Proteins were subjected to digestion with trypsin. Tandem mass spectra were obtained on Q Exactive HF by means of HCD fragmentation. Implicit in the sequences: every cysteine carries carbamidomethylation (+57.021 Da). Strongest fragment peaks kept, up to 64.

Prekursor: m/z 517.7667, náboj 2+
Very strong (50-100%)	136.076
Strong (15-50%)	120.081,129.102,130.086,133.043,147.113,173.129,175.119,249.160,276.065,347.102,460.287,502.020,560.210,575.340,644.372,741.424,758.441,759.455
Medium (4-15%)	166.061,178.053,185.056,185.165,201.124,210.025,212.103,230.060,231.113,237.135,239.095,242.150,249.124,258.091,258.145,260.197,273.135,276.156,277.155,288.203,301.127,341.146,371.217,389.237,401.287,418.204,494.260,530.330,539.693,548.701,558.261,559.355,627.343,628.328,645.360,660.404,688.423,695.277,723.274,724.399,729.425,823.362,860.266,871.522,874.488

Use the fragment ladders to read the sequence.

The precursor sits at m/z 517.7667 with charge 2+, so the neutral mass is 1033.519 Da.

From the C-terminus, the y series, with water plus one proton (19.018) as its origin:
y1 147.113: +128.095 = K
y2 276.156: +129.043 = E
y3 389.237: +113.081 = L/I
y5 575.340: +186.103 = a gap (could be S + V, in either order)
y6 688.423: +113.083 = L/I
y7 759.455: +71.032 = A
y8 874.488: +115.033 = D
Remaining mass between the last y ion and MH+: 160.04 = C(+57.02)

From the N-terminus, the b series, with one proton (1.007) as its origin:
b2 276.065: +275.058 = a gap (could be C(+57.02) + D, in either order)
b3 347.102: +71.037 = A

These singly charged ions give only part of the sequence: CDAL<gap 186.103>LEK. Any L could be I.

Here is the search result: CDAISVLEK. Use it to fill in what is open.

186.103 = SV (calculated 186.100)
Calculated mass 1033.511 Da; observed 1033.519 Da.

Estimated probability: 0.99
Peak annotations: 147.113 [y1], 276.156 [y2], 389.237 [y3], 575.340 [y5], 688.423 [y6], 759.455 [y7], 874.488 [y8], 276.065 [b2], 347.102 [b3], 129.102 [y1-H2O], 130.086 [y1-NH3], 258.145 [y2-H2O], 133.043 [a1]